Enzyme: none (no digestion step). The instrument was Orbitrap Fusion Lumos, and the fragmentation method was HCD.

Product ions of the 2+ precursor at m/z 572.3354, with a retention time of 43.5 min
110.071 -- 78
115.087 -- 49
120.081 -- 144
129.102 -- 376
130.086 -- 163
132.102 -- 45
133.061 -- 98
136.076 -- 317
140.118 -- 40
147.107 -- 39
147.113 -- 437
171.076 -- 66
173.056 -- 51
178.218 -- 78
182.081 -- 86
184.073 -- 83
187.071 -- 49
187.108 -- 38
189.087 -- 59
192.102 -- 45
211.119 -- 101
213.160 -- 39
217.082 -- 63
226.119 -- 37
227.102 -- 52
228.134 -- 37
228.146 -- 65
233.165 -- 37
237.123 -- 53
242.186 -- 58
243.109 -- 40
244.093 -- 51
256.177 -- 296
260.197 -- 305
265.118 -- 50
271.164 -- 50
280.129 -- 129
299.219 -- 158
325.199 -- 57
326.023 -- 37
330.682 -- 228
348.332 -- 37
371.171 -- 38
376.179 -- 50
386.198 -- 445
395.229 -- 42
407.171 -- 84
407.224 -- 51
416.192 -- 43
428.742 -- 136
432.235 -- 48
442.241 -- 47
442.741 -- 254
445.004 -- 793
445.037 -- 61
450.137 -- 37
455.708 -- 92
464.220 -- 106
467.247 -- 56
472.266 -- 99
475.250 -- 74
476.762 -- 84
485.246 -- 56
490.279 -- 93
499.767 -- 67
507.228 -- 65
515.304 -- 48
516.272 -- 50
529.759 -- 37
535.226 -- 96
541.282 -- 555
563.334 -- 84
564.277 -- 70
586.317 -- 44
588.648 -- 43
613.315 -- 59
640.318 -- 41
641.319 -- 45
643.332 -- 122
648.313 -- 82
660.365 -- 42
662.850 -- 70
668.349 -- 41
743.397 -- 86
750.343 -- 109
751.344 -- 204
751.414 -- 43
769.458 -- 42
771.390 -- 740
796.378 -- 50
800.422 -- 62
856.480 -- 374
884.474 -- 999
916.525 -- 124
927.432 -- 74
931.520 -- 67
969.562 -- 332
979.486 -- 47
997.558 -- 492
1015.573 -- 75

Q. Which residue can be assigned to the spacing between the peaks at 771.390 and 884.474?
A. The gap amounts to 113.084; the matching residue is leucine or isoleucine (L/I) at residue mass 113.084.

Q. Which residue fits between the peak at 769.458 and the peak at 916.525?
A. Difference 147.067, in line with phenylalanine (F) (residue mass 147.068).

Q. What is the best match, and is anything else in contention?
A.
1. ARFGPGGQLIK, probability 99%

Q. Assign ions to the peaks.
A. 120.081 = Imm-F; 129.102 = y1-H2O; 130.086 = y1-NH3; 147.113 = y1; 211.119 = b2-NH3; 228.146 = b2; 242.186 = y2-H2O; 243.109 = int(GGQ); 260.197 = y2; 386.198 = b8^2; 432.235 = b4; 442.741 = b9^2; 490.279 = b10-H2O^2; 563.334 = parent-H2O^2; 643.332 = b7; 743.397 = a8; 769.458 = y8; 771.390 = b8; 856.480 = a9; 884.474 = b9; 916.525 = y9; 969.562 = a10; 997.558 = b10

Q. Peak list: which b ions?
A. b2, b4, b7, b8, b9 and b10.